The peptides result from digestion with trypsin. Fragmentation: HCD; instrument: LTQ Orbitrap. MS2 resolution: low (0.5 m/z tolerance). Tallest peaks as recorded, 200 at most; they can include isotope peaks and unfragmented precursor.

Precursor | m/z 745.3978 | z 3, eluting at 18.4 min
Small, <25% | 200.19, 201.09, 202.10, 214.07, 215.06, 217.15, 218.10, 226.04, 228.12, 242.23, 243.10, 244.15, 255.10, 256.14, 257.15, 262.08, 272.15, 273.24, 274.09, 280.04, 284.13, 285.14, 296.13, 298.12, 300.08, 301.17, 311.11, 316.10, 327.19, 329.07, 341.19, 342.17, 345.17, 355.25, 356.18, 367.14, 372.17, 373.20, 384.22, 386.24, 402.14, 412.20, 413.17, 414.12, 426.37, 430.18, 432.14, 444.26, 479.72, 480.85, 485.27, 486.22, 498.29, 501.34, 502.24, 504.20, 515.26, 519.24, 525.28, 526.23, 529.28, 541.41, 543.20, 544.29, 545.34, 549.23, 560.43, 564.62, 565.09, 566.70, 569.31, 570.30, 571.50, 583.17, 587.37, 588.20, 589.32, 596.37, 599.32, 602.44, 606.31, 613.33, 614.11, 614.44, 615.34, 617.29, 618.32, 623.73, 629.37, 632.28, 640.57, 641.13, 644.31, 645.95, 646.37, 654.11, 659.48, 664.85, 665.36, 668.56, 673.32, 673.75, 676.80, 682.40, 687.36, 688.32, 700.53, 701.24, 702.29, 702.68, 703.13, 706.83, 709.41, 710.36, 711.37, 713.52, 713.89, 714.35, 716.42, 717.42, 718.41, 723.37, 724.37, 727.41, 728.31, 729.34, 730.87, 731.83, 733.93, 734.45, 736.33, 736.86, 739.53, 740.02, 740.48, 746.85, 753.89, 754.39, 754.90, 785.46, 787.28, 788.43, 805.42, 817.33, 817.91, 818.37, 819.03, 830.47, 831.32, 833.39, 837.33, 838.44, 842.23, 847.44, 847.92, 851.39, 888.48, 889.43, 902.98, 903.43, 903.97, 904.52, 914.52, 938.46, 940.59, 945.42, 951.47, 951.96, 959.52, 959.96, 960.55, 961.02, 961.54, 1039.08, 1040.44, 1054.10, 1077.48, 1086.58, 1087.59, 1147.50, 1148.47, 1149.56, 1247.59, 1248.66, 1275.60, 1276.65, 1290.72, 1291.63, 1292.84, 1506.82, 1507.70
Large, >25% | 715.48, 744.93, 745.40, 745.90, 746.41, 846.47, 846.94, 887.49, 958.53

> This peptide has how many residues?
21 amino acid residues.

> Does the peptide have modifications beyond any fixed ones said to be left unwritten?
No, none.

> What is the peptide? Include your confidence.
ESVNLGKSEGFKAGDKTLTPR, near certain

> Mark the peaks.
958.53: y9; 846.94: y16(2+); 887.49: y8; 715.48: y6; 754.39: y14(2+); 587.37: y5; 959.52: y9 isotope; 903.43: y17(2+); 739.53: prec-H2O(3+); 217.15: b2; 1086.58: y10; 412.20: b4-H2O or y11(3+); 298.12: b3-H2O; 272.15: y2; 951.47: y18-NH3(2+) or y18-H2O(2+); 716.42: y6 isotope; 888.48: y8 isotope; 710.36: y13(2+) or b7-H2O; 430.18: b4; 544.29: y10(2+) or b16-H2O(3+); 588.20: y5 isotope; 373.20: y3; 1087.59: y10 isotope; 316.10: b3; 1290.72: y12; 1291.63: y12 isotope; 830.47: y7; 1276.65: b12; 1148.47: b11; 525.28: b5-H2O; 543.20: b5; 1149.56: b11 isotope; 1506.82: y14; 569.31: y5-H2O; 645.95: y12(2+); 817.91: y15(2+); 831.32: y7 isotope; 355.25: y3-H2O

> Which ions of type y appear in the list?
y2, y3, y5, y6, y7, y8, y9, y10, y12, y14, y15, y16 and y17.